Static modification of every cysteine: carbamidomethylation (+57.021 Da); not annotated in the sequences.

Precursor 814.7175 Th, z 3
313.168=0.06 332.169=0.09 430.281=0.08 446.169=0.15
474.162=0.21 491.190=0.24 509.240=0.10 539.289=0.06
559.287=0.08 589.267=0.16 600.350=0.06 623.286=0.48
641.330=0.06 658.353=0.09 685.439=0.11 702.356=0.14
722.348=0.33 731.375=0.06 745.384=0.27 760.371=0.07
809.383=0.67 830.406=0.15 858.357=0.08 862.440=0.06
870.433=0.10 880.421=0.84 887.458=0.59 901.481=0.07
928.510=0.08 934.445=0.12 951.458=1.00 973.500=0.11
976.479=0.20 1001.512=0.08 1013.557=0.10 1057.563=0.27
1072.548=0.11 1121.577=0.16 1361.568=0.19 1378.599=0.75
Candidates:
1) GGDNFPFSAGELEGIAASVNM(ox)QSK [0.90]
PTMs: oxidation on M21; Elemental formula: C104H160N28O38S; Monoisotopic mass: 2441.1169 Da; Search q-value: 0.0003; Neutral mass: 2441.131 Da
Peak annotations: 509.240 (y4), 623.286 (y5), 722.348 (y6), 809.383 (y7), 880.421 (y8), 951.458 (y9), 1121.577 (y11), 976.479 (y19++), 491.190 (b5), 1378.599 (b14), 559.287 (y5-CH4SO), 658.353 (y6-CH4SO), 745.384 (y7-CH4SO), 887.458 (y9-CH4SO), 934.445 (y9-NH3), 1057.563 (y11-CH4SO), 474.162 (b5-NH3), 1361.568 (b14-NH3), 589.267 (int PFSAGE)

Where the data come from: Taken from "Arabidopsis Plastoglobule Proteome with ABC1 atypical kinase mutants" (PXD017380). Species sampled: Arabidopsis thaliana. Sample conditions: strain: Col-0; time: 2.5 weeks growth; medium: soil, 16 hour photoperiod. Digestion enzyme: trypsin. The data come from Q Exactive.